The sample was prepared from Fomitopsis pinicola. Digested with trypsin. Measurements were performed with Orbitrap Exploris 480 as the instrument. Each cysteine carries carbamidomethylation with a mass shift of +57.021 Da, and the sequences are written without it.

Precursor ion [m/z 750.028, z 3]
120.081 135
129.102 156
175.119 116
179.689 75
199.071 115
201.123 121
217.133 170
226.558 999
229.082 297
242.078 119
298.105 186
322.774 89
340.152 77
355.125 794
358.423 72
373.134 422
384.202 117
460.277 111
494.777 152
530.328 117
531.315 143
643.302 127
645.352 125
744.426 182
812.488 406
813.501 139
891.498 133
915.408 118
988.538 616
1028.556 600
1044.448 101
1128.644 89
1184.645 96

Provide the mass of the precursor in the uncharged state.
2247.062 Da [(m/z − 1.00728) × 3].

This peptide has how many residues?
Residue count: 19.

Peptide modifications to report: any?
No, nothing to report.

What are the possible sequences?
1. HFVMQQSGESEPFVDEILR (99%)

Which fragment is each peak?
120.081 imm. F | 175.119 y1 | 384.202 b3 | 494.777 y8++ | 530.328 y4 | 643.302 b5 | 645.352 y5 | 744.426 y6 | 891.498 y7 | 915.408 b8 | 988.538 y8 | 1044.448 b9

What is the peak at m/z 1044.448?
m/z: 1044.448 | Ion: b9 | Description: the first 9 residues (HFVMQQSGE), charge 1+

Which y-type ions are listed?
y1, y4, y5, y6, y7 and y8.